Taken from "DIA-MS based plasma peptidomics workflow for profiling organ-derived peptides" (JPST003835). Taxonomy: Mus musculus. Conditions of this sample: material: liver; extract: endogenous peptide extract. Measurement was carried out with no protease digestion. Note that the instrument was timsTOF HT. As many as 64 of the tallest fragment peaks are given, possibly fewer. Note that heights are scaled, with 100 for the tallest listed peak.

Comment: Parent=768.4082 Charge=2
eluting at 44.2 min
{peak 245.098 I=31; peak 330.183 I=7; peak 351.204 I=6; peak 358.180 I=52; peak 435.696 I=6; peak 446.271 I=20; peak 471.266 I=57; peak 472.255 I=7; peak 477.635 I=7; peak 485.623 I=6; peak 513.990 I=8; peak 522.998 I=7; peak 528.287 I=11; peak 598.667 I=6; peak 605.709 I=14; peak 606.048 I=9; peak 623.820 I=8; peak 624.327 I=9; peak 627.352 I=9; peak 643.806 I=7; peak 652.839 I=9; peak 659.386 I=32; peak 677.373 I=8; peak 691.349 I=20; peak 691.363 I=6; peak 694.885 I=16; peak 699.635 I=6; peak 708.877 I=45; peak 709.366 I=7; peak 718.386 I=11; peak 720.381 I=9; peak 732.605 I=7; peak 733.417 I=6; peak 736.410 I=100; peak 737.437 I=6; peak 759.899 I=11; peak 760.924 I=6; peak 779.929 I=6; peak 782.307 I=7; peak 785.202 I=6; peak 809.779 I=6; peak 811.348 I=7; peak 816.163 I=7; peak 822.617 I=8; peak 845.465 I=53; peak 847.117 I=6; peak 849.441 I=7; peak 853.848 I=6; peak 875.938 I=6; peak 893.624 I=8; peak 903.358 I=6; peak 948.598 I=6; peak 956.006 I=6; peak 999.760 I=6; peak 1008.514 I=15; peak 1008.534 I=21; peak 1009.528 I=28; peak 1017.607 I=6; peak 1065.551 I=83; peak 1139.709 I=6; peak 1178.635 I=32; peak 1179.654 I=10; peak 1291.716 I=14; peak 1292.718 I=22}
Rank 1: PM[+15.9949]ILGYWNVRGLT
Certainty: very strong
Chemical formula: C71H110N18O18S
Calculated monoisotopic mass: 1534.7966 Da
Bond coverage: 9 of 12
From protein: Glutathione S-transferase Mu 1 (Gstm1, P10649)
Organism: Mus musculus
Explained peaks: 446.271 (y4) | 659.386 (y6) | 845.465 (y7) | 1008.534 (y8) | 1065.551 (y9) | 1178.635 (y10) | 1291.716 (y11) | 245.098 (b2) | 358.180 (b3) | 471.266 (b4) | 528.287 (b5) | 691.349 (b6) | 623.820 (b10++) | 708.877 (b12++) | 627.352 (b6-CH4SO) | 330.183 (a3) | 736.410 (p-CH4SO++) | 759.899 (p-NH3++) | 624.327 (b10++ isotope) | 1292.718 (y11 isotope)